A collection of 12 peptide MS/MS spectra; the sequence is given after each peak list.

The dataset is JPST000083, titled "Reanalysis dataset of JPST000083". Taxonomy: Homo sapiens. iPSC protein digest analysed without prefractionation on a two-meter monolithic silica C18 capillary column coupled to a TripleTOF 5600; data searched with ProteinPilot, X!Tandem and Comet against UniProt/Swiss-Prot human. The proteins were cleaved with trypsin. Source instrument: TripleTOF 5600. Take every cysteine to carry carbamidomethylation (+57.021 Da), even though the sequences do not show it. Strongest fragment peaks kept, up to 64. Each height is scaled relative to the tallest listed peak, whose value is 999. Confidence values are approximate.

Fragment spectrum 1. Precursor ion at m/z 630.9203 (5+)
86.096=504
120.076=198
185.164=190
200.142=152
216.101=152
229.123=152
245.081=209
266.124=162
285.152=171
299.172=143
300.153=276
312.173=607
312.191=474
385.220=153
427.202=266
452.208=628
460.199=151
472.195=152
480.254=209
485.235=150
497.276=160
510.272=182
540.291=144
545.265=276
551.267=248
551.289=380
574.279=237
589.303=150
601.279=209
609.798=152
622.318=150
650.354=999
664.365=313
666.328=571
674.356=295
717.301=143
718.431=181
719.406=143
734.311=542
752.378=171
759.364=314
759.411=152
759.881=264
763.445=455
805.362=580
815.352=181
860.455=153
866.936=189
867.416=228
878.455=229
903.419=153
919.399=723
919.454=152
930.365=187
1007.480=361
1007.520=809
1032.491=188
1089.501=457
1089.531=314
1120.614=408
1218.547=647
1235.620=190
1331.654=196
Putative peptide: AGHWVVLDELNLASQSVLEGLNACFDHR
Estimated probability: 99%
Also possible: none in contention
Error: +9.5 ppm; Intensity explained: 38%; Source protein: Midasin (MDN1, Q9NU22); Location: 1816-1843; Order taken from the database: A1-H3, V6-D8, L10-L12, A13-Q15, S16-L18, G20-L21, N22-A23, H27-R28
Peaks accounted for: 86.096 (imm L/I); 266.124 (b3); 299.172 (int NLA); 312.173 (y2); 427.202 (y3); 452.208 (b4); 460.199 (y7++); 551.267 (b5); 574.279 (y4); 674.356 (b12++); 734.311 (y5); 759.364 (y13++); 860.455 (b8-H2O); 867.416 (y23+++); 878.455 (b8); 919.399 (y7); 1007.480 (b9); 1089.501 (y9); 1218.547 (y10)

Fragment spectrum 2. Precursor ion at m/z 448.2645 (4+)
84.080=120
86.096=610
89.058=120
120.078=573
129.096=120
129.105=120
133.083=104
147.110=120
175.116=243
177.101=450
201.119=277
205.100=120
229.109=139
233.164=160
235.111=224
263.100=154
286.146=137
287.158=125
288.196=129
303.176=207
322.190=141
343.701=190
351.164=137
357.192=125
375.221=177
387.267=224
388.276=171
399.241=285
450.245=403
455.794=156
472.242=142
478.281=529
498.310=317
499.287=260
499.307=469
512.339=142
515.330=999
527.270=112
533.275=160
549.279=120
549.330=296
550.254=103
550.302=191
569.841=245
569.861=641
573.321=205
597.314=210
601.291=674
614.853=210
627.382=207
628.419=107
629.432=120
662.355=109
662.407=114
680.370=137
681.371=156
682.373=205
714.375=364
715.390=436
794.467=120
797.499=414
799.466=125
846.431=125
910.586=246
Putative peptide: LKNLNTLLLNNNHIR
Estimated probability: 85%
Also possible: none in contention
Error: -1.9 ppm; Intensity explained: 13%; Source protein: Probable oxidoreductase PXDNL (PXDNL, A1KZ92); Location: 73-87; Order taken from the database: L1-L7, N10-I14
Peaks accounted for: 86.096 (imm L/I); 175.116 (y1); 455.794 (b8++); 512.339 (b9++); 797.499 (b7); 799.466 (b14-H2O++); 910.586 (b8)

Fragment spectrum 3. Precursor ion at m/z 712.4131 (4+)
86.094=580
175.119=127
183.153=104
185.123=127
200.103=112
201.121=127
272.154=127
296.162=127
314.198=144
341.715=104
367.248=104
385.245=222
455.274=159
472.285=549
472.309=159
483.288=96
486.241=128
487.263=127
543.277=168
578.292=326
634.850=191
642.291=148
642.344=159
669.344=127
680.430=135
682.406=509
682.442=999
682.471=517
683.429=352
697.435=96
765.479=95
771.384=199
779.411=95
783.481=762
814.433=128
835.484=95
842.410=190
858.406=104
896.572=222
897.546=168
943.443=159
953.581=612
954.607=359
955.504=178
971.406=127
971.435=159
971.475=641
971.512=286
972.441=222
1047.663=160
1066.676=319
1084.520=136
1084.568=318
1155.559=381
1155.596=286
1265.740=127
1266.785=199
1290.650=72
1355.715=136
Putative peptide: LARGEDEAELALSLLAQLGITPLPLSR
Estimated probability: 90%
Also possible: none in contention
Error: +11.2 ppm; Intensity explained: 37%; Source protein: Microtubule-associated protein 1S (MAP1S, Q66K74); Location: 348-374; Order taken from the database: L1-A8, L12-L15, A16-Q17, P22-L23, P24-S26
Peaks accounted for: 86.094 (imm L/I); 175.119 (y1); 341.715 (y6++); 385.245 (int LALS); 472.285 (y4); 578.292 (b11++); 669.344 (b13-H2O++); 783.481 (y7); 842.410 (b8); 896.572 (y8); 943.443 (a9); 953.581 (y9); 971.435 (b9); 1066.676 (y10); 1084.520 (b10); 1155.559 (b11); 1265.740 (y12)

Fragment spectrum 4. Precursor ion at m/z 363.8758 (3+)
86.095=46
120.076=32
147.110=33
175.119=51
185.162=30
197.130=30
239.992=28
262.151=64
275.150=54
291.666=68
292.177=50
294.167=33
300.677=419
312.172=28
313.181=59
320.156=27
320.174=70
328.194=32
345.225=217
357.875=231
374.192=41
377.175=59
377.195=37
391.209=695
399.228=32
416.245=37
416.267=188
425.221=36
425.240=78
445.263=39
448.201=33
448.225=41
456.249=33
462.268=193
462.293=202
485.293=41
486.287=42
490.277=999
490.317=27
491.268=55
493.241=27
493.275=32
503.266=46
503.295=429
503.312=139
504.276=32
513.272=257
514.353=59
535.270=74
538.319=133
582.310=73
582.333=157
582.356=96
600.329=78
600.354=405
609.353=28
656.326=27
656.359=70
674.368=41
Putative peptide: RYAVPSAGLR
Estimated probability: 99%
Also possible: none in contention
Error: -3.2 ppm; Intensity explained: 62%; Source protein: DNA-dependent protein kinase catalytic subunit (PRKDC, P78527); Location: 264-273; Order taken from the database: R1-Y2, G8-L9
Peaks accounted for: 86.095 (imm L/I); 175.119 (y1); 197.130 (int VP); 292.177 (a2); 294.167 (b5++); 300.677 (y6++); 320.174 (b2); 328.194 (y3-NH3); 345.225 (y3); 357.875 (parent-H2O+++); 391.209 (b3); 416.267 (y4); 490.277 (b4); 503.295 (y5); 582.333 (y6-H2O); 600.354 (y6); 656.359 (b6-H2O); 674.368 (b6)

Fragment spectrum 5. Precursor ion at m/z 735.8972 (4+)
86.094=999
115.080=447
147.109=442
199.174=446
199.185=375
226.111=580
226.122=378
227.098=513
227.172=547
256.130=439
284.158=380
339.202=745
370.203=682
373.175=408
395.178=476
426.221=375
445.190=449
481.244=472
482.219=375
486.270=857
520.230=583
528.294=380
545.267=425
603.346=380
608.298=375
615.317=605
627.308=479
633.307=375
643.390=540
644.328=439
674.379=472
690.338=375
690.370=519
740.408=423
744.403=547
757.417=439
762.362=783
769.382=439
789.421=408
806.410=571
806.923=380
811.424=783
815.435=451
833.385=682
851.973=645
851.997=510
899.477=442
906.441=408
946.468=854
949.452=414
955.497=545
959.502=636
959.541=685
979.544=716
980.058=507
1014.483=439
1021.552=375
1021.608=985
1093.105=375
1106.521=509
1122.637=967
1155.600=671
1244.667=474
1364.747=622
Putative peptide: AAESLTAIPEPASPQLLETPIHASQIQK
Estimated probability: 90%
Also possible: none in contention
Error: -0.2 ppm; Intensity explained: 17%; Source protein: Mediator of DNA damage checkpoint protein 1 (MDC1, Q14676); Location: 1763-1790; Order taken from the database: A1-A7, P9-E10, P11-S13, P14-L16, L17-E18, T19-H22, S24-K28
Peaks accounted for: 86.094 (imm L/I); 603.346 (y5); 644.328 (b7); 674.379 (y6); 757.417 (b8); 851.973 (y15++); 979.544 (y18++); 1122.637 (y10); 1364.747 (y12)

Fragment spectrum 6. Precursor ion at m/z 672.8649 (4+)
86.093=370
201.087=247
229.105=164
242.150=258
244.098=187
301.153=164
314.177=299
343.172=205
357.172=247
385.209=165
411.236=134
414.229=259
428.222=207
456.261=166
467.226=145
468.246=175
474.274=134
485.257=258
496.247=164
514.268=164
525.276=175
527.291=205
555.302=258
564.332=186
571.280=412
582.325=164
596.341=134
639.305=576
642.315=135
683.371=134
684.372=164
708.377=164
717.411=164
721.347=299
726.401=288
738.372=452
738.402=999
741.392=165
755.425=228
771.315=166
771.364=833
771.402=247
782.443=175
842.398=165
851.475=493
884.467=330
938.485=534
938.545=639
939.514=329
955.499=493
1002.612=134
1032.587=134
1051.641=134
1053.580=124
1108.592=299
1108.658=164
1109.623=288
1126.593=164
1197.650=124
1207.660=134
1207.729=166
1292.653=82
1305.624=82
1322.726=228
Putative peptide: AELAEQEIAVALQDVGISLVNNYTK
Estimated probability: 90%
Also possible: none in contention
Error: +10.7 ppm; Intensity explained: 30%; Source protein: Intermembrane lipid transfer protein VPS13A (VPS13A, Q96RL7); Location: 2517-2541; Order taken from the database: A1-E2, L3-A4, E5-Q6, I8-D14, G16-I17, N22-K25
Peaks accounted for: 201.087 (b2); 242.150 (int AVA); 385.209 (b4); 496.247 (b5-H2O); 525.276 (y4); 639.305 (y5); 642.315 (b6); 721.347 (y6-NH3); 738.372 (y6); 771.364 (b7); 851.475 (y7); 938.485 (y8); 1108.592 (y10); 1207.660 (y11)

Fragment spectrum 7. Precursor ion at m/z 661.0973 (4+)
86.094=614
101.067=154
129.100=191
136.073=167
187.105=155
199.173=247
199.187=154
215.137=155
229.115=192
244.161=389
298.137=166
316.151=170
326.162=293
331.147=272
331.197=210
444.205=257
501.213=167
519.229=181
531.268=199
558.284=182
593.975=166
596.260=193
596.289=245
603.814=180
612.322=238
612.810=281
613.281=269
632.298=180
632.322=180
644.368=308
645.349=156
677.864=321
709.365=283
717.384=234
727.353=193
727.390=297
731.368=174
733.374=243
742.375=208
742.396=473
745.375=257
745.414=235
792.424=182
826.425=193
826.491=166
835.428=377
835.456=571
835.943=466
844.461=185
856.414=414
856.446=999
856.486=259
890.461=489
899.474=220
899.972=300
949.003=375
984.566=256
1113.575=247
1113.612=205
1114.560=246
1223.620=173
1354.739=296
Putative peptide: LLSTCGLVQSVELQEKPDLAESPK
Estimated probability: 90%
Also possible: none in contention
Error: -3.0 ppm; Intensity explained: 48%; Source protein: Ribosomal RNA-processing protein 7 homolog A (RRP7A, Q9Y3A4); Location: 78-101; Order taken from the database: L1-G6, S10-V11, L13-Q14, E15-K16, P17-D18, A20-E21, S22-K24
Peaks accounted for: 86.094 (imm L/I); 316.151 (int SVE); 331.197 (y3); 531.268 (y5); 612.322 (y11-H2O++); 612.810 (y11-NH3++); 613.281 (int PDLAES); 632.298 (b6); 644.368 (y6); 677.864 (y12++); 727.390 (b7-H2O); 733.374 (y13-H2O++); 742.375 (y7-NH3); 742.396 (y13++); 826.425 (y15-H2O++); 835.428 (y15++); 844.461 (b8); 856.446 (y8); 890.461 (y16-H2O++); 899.474 (y16++); 899.972 (y16++ iso1); 949.003 (y17++); 1113.575 (y10); 1223.620 (y11-H2O); 1354.739 (y12)

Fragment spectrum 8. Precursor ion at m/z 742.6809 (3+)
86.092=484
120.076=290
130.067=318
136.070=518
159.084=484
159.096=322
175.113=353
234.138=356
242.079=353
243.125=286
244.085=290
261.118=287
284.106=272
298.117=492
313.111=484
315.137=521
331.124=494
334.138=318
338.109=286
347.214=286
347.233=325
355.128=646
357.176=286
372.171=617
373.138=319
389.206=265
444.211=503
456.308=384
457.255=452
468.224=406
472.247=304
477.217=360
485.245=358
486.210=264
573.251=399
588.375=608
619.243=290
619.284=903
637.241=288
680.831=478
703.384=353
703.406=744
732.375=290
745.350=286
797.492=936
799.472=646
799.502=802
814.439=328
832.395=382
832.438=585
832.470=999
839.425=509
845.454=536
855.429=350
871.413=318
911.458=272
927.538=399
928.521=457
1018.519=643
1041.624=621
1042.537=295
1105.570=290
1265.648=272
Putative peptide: WQGLPYSECSWEDGALISK
Estimated probability: 99%
Also possible: none in contention
Error: +4.9 ppm; Intensity explained: 25%; Source protein: Chromodomain-helicase-DNA-binding protein 1 (CHD1, O14646); Location: 413-431; Order taken from the database: W1-G3, P5-S7, E8-C9, G14-L16, I17-K19
Peaks accounted for: 298.117 (b2-NH3); 347.233 (y3); 357.176 (int DGAL); 372.171 (b3); 373.138 (int EDGA); 457.255 (a4); 468.224 (b4-NH3); 485.245 (b4); 588.375 (y6); 703.406 (y7); 814.439 (y8-H2O); 832.395 (b7); 832.438 (y8); 1018.519 (y9); 1105.570 (y10)

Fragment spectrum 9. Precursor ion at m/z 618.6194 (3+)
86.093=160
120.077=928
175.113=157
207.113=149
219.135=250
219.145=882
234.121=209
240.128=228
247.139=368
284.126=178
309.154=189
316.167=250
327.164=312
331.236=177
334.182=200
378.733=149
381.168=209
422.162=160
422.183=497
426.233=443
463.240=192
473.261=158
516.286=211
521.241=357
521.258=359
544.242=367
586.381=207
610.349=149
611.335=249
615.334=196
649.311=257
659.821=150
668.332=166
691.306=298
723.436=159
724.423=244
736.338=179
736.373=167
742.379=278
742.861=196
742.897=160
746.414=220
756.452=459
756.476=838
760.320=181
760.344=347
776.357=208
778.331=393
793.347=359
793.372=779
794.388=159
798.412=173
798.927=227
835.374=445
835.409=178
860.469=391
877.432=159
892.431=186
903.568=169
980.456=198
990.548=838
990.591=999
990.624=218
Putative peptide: (+42.01)-AAPPGEYFSVGSQVSCR
Estimated probability: 90%
Also possible: none in contention
Error: -2.7 ppm; Intensity explained: 16%; Source protein: Protein LSM12 (LSM12, Q3MHD2); Location: 2-18; Order taken from the database: A1-A2, P3-S9, S15-R17
Peaks accounted for: 422.183 (y3); 521.258 (y4); 649.311 (y5); 736.338 (y6); 778.331 (y14-NH3++); 793.372 (y7); 835.374 (y15++); 892.431 (y8)

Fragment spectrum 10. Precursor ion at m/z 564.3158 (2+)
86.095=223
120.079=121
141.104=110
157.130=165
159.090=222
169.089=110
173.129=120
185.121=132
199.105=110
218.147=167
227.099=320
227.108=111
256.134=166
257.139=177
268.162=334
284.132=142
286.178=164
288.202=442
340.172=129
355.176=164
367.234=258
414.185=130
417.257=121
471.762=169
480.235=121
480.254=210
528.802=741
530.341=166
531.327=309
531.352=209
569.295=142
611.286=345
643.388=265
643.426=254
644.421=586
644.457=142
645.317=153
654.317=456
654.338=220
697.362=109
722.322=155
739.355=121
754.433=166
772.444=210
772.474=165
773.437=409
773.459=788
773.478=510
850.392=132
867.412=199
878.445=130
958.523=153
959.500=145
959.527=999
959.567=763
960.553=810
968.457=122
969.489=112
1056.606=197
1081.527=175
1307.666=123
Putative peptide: APWSAALQRK
Estimated probability: 90%
Also possible: none in contention
Error: -6.8 ppm; Intensity explained: 24%; Source protein: Zinc finger SWIM domain-containing protein 1 (ZSWIM1, Q9BR11); Location: 7-16; Order taken from the database: S4-L7, Q8-K10
Peaks accounted for: 86.095 (imm L/I); 141.104 (a2); 159.090 (imm W); 355.176 (b3); 471.762 (y8-NH3++); 528.802 (y9++); 697.362 (b7); 773.459 (y7); 959.527 (y8); 1056.606 (y9)

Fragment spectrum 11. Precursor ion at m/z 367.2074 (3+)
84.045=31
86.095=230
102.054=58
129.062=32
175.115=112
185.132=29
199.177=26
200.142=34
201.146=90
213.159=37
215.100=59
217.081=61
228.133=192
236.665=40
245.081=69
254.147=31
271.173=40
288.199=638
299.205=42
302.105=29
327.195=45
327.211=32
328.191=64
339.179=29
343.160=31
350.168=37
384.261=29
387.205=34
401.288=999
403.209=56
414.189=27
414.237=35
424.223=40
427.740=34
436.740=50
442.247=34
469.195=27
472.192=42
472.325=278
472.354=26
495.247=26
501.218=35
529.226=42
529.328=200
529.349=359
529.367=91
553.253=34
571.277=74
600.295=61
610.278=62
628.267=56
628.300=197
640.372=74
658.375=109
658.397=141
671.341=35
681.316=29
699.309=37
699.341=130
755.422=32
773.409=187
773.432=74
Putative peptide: GGIVDEGALLR
Estimated probability: 99%
Also possible: none in contention
Error: -2.7 ppm; Intensity explained: 72%; Source protein: D-3-phosphoglycerate dehydrogenase (PHGDH, O43175); Location: 237-247; Order taken from the database: G1-I3, L10-R11
Peaks accounted for: 84.045 (imm E-H2O); 86.095 (imm L/I); 102.054 (imm E); 200.142 (a3); 201.146 (y3++); 213.159 (int IV); 215.100 (int VD); 228.133 (b3); 236.665 (y4++); 271.173 (y2-NH3); 288.199 (y2); 384.261 (y3-NH3); 387.205 (y7++); 401.288 (y3); 424.223 (b5-H2O); 427.740 (y8-H2O++); 436.740 (y8++); 472.325 (y4); 529.349 (y5); 553.253 (b6-H2O); 571.277 (b6); 600.295 (a7); 610.278 (b7-H2O); 628.300 (b7); 640.372 (y6-H2O); 658.397 (y6); 681.316 (b8-H2O); 699.341 (b8); 773.409 (y7)

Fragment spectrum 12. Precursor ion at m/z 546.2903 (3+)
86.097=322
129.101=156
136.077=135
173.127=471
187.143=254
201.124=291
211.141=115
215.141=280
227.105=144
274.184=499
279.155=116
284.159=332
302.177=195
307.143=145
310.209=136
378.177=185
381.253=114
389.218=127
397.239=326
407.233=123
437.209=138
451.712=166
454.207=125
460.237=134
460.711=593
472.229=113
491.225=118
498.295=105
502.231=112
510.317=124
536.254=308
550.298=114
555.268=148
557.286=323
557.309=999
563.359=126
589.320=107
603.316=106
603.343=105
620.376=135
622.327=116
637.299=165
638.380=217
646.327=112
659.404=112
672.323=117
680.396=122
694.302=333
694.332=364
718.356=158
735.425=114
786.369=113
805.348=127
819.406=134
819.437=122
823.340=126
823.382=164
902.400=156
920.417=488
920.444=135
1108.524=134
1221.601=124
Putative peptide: APIVTVGVNNDPADVR
Estimated probability: 90%
Also possible: none in contention
Error: -5.5 ppm; Intensity explained: 24%; Source protein: Condensin complex subunit 3 (NCAPG, Q9BPX3); Location: 471-486; Order taken from the database: A1-V4, T5-G7, V8-N9, P12-A13, V15-R16
Peaks accounted for: 86.097 (imm L/I); 274.184 (y2); 279.155 (y5++); 310.209 (int PIV); 381.253 (b4); 389.218 (y3); 557.309 (y5); 563.359 (b6-H2O); 620.376 (b7-H2O); 638.380 (b7); 672.323 (y6); 786.369 (y7)